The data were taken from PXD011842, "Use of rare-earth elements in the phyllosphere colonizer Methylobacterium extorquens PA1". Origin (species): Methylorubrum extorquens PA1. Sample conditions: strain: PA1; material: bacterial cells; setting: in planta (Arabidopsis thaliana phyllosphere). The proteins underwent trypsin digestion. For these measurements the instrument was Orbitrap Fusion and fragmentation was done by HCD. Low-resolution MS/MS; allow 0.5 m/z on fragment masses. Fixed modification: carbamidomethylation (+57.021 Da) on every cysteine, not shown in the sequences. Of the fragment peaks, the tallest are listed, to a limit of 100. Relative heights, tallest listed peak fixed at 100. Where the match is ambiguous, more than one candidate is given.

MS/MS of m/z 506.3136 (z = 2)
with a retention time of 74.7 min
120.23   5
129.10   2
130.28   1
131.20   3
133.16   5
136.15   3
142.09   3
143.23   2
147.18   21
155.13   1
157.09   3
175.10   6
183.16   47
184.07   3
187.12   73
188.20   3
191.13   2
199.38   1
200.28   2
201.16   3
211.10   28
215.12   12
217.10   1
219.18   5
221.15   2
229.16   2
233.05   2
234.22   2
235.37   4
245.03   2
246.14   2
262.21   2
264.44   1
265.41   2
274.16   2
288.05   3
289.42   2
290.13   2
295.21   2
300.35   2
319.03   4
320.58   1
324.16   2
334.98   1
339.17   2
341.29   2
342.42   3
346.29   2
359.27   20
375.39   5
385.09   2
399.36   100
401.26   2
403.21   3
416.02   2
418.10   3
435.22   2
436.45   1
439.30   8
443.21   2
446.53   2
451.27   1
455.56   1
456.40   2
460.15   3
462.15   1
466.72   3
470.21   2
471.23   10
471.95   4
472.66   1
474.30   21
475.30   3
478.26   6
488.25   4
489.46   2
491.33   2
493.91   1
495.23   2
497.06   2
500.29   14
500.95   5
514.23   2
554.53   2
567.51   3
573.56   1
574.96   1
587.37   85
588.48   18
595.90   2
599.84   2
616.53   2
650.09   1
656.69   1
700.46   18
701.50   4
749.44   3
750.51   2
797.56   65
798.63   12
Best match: TLPILDLAR - 99%
Modifications: none; Molecular formula: C46H82N12O13; Monoisotopic mass: 1010.6124 Da; Backbone bonds with an ion: 7 of 8; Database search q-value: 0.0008; Neutral mass: 1010.613 Da; Order taken from the database: T1-L2
Explained peaks: y1-H2O 157.09, y1 175.10, a2 187.12, b2 215.12, y2 246.14, y3 359.27, y7 2+ 399.36, y4 474.30, y4 isotope 475.30, y5 587.37, y5 isotope 588.48, y6 700.46, y6 isotope 701.50, y7 797.56, y7 isotope 798.63